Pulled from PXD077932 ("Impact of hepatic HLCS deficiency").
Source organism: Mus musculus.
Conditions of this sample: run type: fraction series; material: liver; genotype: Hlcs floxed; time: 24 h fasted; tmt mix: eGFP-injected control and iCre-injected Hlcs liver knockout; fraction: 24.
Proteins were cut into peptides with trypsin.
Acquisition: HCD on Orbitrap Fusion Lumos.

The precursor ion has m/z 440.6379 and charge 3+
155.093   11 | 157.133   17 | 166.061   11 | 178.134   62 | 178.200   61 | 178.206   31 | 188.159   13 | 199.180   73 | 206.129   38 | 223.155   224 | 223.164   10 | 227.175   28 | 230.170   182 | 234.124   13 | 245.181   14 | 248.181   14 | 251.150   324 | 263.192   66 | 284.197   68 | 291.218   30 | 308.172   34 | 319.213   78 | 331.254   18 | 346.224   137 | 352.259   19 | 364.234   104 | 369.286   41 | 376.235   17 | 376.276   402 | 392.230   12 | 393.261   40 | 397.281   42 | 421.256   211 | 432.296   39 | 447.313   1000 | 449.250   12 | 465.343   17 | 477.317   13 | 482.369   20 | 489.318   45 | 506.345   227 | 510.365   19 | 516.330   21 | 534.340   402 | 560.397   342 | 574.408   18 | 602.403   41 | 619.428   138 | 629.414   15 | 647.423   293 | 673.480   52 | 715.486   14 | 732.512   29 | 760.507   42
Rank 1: HLLGLLLIAK[TMT6plex] (prob. 99%)
Mods: a TMT 6/10/11-plex tag on K10
Molecular formula: C61[13C]4H115N14[15N]O13
Calculated monoisotopic mass: 1318.8903 Da
Error: +1.2 ppm
Intensity explained: 84%
Source protein: Peroxisomal carnitine O-octanoyltransferase (Crot, Q9DC50)
Position in protein: 506-515
Measured neutral mass: 1318.892 Da
Residues the ladder does not order: H1-L2
Matched peaks:
- 376.276: y1
- 447.313: y2
- 560.397: y3
- 673.480: y4
- 251.150: b2
- 364.234: b3
- 421.256: b4
- 534.340: b5
- 647.423: b6
- 760.507: b7
- 346.224: b3-H2O
- 516.330: b5-H2O
- 629.414: b6-H2O
- 223.155: a2
- 393.261: a4
- 506.345: a5
- 619.428: a6
- 732.512: a7
- 199.180: internal LL-CO
- 227.175: internal LL
- 284.197: internal LLG
- 397.281: internal LLGL
- 230.170: tag ion